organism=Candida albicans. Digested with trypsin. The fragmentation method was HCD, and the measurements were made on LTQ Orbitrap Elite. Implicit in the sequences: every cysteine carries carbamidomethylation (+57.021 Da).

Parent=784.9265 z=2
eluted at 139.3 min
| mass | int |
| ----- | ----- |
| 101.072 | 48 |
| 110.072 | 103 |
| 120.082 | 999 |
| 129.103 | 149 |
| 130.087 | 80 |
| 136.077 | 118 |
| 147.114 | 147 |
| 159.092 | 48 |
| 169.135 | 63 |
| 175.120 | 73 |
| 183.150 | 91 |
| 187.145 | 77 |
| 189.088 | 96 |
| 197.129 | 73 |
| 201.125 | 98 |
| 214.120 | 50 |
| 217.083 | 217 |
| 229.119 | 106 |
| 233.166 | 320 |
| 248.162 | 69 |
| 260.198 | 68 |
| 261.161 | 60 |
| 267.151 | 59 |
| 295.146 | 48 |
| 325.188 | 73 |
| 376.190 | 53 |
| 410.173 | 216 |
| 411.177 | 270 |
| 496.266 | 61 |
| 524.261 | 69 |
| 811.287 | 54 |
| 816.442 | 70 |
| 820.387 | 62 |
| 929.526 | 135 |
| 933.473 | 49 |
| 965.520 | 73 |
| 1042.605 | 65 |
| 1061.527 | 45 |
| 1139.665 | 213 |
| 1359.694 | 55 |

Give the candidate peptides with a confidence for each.
#1 SEVNPIINDLWLR (prob. 0.99)

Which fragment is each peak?
Imm-W = 159.092; y(1) = 175.120; a(2) = 189.088; b(2) = 217.083; y(6) = 816.442; y(7) = 929.526; y(8) = 1042.605; y(9) = 1139.665